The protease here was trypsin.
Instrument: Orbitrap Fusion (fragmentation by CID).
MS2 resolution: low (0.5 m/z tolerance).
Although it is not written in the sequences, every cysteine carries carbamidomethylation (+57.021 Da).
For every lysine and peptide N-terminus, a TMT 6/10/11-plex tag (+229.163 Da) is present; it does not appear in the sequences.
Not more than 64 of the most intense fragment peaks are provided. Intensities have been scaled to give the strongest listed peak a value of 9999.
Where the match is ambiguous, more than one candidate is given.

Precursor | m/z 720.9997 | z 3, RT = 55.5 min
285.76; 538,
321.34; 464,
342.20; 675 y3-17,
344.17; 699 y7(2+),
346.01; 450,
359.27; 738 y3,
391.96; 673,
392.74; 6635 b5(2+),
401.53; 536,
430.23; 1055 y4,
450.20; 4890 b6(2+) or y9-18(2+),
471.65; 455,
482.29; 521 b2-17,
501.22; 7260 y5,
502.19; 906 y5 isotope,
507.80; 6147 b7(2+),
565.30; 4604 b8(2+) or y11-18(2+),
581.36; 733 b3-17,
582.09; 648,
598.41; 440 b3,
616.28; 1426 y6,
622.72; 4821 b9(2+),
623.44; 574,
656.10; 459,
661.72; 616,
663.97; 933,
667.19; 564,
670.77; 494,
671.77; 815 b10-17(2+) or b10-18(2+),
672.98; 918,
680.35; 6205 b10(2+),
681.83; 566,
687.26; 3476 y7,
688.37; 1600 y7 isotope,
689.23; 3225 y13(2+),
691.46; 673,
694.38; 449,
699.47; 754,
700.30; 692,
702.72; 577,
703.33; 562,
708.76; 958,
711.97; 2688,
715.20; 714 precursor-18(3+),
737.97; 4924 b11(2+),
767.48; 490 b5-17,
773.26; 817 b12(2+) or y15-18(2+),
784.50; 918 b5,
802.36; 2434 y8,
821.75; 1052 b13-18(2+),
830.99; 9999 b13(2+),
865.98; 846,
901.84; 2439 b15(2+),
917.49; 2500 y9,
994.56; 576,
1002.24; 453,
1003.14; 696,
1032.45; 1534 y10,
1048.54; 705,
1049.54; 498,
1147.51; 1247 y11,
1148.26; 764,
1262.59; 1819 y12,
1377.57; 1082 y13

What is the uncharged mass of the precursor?
2159.977 Da, where the mass equals 3 times (m/z − 1.00728).

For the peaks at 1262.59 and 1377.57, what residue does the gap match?
The residue matching the gap of 114.98 is aspartate (D), residue mass 115.03.

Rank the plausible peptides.
1. RIVADDDDDDDADAAPSR: firm, 99%

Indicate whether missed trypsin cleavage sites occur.
Missed sites: 1, after R1.

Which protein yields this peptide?
Sister chromatid cohesion protein PDS5 B-B (PAPYR_274, A0ABQ8UVB2), residues 1869 to 1886.